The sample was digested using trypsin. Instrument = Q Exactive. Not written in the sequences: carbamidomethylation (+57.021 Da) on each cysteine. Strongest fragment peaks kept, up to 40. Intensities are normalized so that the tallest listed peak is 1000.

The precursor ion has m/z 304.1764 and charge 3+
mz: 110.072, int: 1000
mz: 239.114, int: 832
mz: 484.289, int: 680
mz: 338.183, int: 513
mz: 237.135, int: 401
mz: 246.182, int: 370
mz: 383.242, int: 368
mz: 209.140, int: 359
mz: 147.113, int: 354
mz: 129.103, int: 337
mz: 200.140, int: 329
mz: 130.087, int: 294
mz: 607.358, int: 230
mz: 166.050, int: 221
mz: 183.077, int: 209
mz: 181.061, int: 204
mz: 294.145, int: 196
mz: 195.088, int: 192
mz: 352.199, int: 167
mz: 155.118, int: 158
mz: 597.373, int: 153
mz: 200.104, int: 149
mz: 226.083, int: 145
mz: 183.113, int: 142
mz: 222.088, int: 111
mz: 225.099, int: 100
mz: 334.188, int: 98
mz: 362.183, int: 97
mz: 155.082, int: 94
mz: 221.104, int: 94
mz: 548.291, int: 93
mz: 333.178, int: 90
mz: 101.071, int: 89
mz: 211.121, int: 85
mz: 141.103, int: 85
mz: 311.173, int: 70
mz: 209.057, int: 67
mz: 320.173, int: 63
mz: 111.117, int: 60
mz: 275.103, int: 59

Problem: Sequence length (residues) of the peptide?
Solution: Its length is 8 residues.

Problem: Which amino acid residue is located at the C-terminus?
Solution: Lysine, K.

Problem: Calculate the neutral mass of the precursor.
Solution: 909.507 Da, where the mass equals 3 times (m/z − 1.00728).

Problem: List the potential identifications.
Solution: AQNITHVK
Certainty: near certain, 99%

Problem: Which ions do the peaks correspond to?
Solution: {"immonium Q": 101.071, "immonium H": 110.072, "y1-H2O": 129.103, "y1-NH3": 130.087, "y1": 147.113, "b2-NH3": 183.077, "b2": 200.104, "y2": 246.182, "THV-H2O internal": 320.173, "ITH-H2O internal": 334.188, "THV internal": 338.183, "ITH internal": 352.199, "y3": 383.242, "y4": 484.289, "y5": 597.373}

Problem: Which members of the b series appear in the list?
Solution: b2.

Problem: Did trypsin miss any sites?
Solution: Zero.

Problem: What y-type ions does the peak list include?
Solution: y1, y2, y3, y4 and y5.

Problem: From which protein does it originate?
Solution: OmpA family protein (FUT82_06060, A0A0B7GTU0, Treponema phagedenis), residues 89 to 96.